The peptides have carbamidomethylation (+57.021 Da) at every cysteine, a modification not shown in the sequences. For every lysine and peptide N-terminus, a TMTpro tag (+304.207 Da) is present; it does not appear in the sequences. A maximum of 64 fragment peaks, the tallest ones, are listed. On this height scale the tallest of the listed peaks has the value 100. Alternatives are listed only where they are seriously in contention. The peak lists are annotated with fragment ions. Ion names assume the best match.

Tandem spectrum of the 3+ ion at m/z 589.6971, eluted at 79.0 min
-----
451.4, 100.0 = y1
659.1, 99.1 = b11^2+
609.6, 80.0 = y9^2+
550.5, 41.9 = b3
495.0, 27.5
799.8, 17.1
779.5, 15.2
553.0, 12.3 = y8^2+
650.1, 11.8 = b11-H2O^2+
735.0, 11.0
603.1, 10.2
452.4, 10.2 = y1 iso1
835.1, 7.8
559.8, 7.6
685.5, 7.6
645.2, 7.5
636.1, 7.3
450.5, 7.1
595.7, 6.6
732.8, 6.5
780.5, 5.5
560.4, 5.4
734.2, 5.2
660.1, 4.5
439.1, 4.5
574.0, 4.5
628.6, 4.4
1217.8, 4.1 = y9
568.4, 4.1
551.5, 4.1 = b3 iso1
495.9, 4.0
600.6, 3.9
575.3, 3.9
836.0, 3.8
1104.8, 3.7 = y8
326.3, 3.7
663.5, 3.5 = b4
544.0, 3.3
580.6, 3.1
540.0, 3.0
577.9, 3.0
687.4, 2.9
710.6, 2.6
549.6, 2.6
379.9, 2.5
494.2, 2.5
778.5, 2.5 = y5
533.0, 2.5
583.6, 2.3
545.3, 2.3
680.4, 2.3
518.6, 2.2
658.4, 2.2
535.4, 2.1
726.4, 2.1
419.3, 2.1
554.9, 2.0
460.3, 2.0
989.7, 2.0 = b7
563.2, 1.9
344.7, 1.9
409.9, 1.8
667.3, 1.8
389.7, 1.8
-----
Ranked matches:
1. ASSLNVLNVGGK [0.55]
2. none of these [0.45]
Observed mass: 1766.069 Da

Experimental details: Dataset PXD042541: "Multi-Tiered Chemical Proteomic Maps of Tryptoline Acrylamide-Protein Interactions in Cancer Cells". Species: Homo sapiens. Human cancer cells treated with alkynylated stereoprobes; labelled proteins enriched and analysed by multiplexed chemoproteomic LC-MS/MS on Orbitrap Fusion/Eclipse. Recorded for this sample: strain: Ramos; material: cells. Cleavage enzyme: trypsin. MS2 fragmentation method: CID. The fragment scans are low resolution (about ±0.5 m/z).